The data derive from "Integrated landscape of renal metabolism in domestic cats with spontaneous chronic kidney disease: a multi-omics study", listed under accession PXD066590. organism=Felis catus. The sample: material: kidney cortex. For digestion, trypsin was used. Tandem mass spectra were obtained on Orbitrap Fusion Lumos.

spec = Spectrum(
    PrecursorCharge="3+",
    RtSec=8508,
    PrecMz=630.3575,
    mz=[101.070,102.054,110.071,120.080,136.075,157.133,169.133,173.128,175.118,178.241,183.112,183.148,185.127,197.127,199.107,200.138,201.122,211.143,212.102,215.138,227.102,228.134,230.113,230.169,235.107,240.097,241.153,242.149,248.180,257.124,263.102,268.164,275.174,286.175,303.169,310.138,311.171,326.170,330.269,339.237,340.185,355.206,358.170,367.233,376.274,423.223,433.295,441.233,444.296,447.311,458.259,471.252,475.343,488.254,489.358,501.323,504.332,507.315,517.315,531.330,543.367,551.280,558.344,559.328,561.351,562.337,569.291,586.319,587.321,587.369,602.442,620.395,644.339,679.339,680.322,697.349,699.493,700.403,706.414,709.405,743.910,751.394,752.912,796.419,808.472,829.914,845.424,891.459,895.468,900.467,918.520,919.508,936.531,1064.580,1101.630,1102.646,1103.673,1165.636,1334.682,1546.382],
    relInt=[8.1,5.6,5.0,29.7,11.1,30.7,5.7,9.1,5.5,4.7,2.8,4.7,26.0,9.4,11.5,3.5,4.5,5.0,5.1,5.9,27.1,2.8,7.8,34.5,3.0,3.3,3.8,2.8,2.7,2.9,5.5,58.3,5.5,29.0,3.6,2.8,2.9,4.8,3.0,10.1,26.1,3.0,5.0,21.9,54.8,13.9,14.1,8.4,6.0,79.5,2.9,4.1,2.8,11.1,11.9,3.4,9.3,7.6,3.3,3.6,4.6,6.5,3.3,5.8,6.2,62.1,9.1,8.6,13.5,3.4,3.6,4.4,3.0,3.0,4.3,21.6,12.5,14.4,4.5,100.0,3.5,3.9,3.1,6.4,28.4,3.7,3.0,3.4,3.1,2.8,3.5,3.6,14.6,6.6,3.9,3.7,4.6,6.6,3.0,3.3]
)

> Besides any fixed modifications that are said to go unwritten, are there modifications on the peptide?
Yes. Reportable: a TMT 6/10/11-plex tag on K15.

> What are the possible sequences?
{"ALTVPELTQQVFDAK[TMT6plex]": "near certain, 99%"}

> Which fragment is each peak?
[(376.274, "y1"), (447.311, "y2"), (562.337, "y3"), (709.405, "y4"), (355.206, "y4^2"), (808.472, "y5"), (936.531, "y6"), (1064.580, "y7"), (1165.636, "y8"), (752.912, "y11^2"), (185.127, "b2"), (286.175, "b3"), (918.520, "y6-H2O"), (919.508, "y6-NH3"), (743.910, "y11-H2O^2"), (268.164, "b3-H2O"), (367.233, "b4-H2O"), (706.414, "b7-H2O"), (157.133, "a2"), (169.133, "int VP-CO"), (173.128, "int TV-CO"), (183.112, "int TV-H2O"), (197.127, "int VP"), (199.107, "int PE-CO"), (200.138, "int QV-CO"), (201.122, "int TV"), (212.102, "int TQ-H2O"), (215.138, "int LT"), (227.102, "int PE"), (228.134, "int QV"), (230.113, "int TQ"), (235.107, "int FD-CO"), (257.124, "int QQ"), (263.102, "int FD"), (326.170, "int VPE"), (340.185, "int PEL"), (358.170, "int TQQ"), (441.233, "int PELT"), (471.252, "int LTQQ"), (569.291, "int PELTQ"), (697.349, "int PELTQQ"), (101.070, "imm(Q)"), (102.054, "imm(E)"), (120.080, "imm(F)"), (230.169, "whole tag")]

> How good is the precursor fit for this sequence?
Theoretical m/z 630.3576; mass error -0.1 ppm.

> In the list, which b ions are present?
b2 and b3.

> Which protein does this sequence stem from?
Tubulin beta chain (TUBB, A0ABI8A0Q5), residues 378 to 392.